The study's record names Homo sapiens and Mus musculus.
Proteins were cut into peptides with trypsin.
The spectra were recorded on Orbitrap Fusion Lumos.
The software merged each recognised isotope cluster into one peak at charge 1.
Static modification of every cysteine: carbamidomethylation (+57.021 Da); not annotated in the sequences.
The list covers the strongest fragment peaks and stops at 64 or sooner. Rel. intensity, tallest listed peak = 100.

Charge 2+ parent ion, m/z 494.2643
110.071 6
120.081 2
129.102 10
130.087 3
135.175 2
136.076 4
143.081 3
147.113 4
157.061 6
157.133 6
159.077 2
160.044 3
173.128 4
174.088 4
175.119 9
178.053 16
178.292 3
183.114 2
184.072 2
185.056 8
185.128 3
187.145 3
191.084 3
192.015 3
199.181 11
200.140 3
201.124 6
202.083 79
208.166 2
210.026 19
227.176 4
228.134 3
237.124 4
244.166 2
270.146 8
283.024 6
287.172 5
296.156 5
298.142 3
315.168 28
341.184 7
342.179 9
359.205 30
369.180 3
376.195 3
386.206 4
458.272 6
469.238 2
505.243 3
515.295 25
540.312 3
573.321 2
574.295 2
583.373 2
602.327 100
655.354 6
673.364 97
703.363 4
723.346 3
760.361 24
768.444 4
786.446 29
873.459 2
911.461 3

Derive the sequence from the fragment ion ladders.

From precursor m/z 494.2643 and charge 2+, the neutral mass comes to 986.514 Da.

Start at 19.018 (water plus a proton) and follow the y series from the C-terminus:
y1 175.119: +156.101 = R
y3 359.205: +184.086 = possibly P + S
y4 458.272: +99.067 = V
y5 515.295: +57.023 = G
y6 602.327: +87.032 = S
y7 673.364: +71.037 = A
y8 786.446: +113.082 = L/I
Difference between MH+ and the last y ion: 201.08 = possibly N + S

b ladder as read from the N-terminus, with a proton (1.007) as the base:
b2 202.083: +201.076 = possibly N + S
b3 315.168: +113.085 = L/I
b4 386.206: +71.038 = A

Sequence with mass gaps: [201.076]LASGV[184.086]R. L is written for L/I.

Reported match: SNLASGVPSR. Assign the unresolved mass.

- SN: calculated 201.075, observed 201.076
- PS: calculated 184.085, observed 184.086
The whole peptide comes to 986.515 Da, against 986.514 measured.

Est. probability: 99%
Identified fragments:
| m/z | ion |
|---|---|
| 175.119 | y1 |
| 359.205 | y3 |
| 458.272 | y4 |
| 515.295 | y5 |
| 602.327 | y6 |
| 673.364 | y7 |
| 786.446 | y8 |
| 202.083 | b2 |
| 315.168 | b3 |
| 386.206 | b4 |
| 342.179 | y3-17 |
| 655.354 | y7-18 |
| 768.444 | y8-18 |
| 184.072 | b2-18 |
| 185.056 | b2-17 |
| 298.142 | b3-17 |
| 369.180 | b4-17 |
| 174.088 | a2 |
| 287.172 | a3 |
| 157.133 | int. LA-28 |
| 159.077 | int. AS |
| 185.128 | int. LA |
| 200.140 | int. NL-28 |
| 228.134 | int. NL |
| 341.184 | int. SGVP |